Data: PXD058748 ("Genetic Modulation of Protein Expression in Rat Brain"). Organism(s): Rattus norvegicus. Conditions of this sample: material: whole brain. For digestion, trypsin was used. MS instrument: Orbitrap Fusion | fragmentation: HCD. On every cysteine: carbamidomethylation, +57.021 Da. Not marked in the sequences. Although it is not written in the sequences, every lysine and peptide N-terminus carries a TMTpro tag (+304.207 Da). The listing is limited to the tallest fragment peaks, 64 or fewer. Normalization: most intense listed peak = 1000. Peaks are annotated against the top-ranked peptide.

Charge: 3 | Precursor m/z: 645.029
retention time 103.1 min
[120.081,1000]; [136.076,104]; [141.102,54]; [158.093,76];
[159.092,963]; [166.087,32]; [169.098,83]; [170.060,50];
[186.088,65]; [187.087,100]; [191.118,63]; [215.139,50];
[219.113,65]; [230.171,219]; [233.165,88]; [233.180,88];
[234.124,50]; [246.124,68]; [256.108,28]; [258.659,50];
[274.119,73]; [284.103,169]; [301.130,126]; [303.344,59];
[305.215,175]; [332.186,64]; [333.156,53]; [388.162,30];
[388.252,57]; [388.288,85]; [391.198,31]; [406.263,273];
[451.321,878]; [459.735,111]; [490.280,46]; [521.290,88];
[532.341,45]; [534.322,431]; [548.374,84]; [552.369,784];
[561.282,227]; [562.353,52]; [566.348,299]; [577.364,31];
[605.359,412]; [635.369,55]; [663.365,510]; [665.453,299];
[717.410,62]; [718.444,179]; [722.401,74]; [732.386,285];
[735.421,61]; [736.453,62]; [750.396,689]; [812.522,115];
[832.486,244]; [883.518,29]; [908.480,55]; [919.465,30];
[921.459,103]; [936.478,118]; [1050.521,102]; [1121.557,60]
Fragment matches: 451.321 y1 +K; 552.369 y2 +T; 665.453 y3 +L; 812.522 y4 +F; 406.263 b1 +T; 534.322 b2 +Q; 663.365 b3 +E; 750.396 b4 +S; 936.478 b5 +W; 1050.521 b6 +N; 1121.557 b7 +A; 732.386 b4-H2O; 635.369 a3; 722.401 a4; 908.480 a5; 158.093 NA-CO internal; 186.088 NA internal; 191.118 AF-CO internal; 215.139 LT internal; 219.113 AF internal; 246.124 SW-CO internal; 256.108 SW-H2O internal; 274.119 SW internal; 301.130 WN internal; 333.156 NAF internal; 388.162 SWN internal; 120.081 F immonium; 159.092 W immonium; 305.215 whole tag
Top candidate: TQESWNAFLTK
Est. probability: 0.99
Chemical formula: C76[13C]14H139N17[15N]4O25; Calculated mass: 1932.0602 Da; Observed mass: 1932.065 Da; Stretches of unproven order: none